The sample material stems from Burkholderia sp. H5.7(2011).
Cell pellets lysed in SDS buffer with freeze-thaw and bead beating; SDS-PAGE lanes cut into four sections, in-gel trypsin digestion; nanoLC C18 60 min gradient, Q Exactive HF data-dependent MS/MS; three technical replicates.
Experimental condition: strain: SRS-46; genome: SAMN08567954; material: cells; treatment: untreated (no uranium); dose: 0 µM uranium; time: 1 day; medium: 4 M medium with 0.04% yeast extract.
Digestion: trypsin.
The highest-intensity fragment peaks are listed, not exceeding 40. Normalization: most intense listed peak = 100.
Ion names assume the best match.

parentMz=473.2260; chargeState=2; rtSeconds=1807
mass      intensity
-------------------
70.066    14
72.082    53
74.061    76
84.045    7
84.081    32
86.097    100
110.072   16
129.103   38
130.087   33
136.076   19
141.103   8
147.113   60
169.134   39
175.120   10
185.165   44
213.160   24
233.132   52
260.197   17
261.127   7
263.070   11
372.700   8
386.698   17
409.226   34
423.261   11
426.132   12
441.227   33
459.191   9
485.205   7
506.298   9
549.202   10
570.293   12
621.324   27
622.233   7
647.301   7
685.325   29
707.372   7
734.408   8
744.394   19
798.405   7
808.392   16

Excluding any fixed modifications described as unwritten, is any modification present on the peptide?
Modified: yes (oxidation on M1 and oxidation on M4).

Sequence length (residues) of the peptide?
Length: 7 residues.

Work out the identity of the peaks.
147.113  y1 +K
260.197  y2 +L
423.261  y3 +Y
570.293  y4 +M[Oxidation]
685.325  y5 +D
798.405  y6 +L
261.127  b2 +M[Oxidation]L
129.103  y1-H2O
130.087  y1-NH3
506.298  y4-CH4SO
621.324  y5-CH4SO
734.408  y6-CH4SO
459.191  b4-CH4SO
233.132  a2
441.227  precursor-CH4SO 2+
426.132  internal DM[Oxidation]Y
84.081  imm(K-NH3)
86.097  imm(L/I)
136.076  imm(Y)

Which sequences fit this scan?
* M[Oxidation]LDM[Oxidation]YLK [99%]

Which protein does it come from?
Type VI secretion system tube protein Hcp (hcp, A0A106IEA9, Burkholderia ubonensis), residues 1 to 7.

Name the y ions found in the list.
y1, y2, y3, y4, y5 and y6.

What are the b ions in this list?
b2.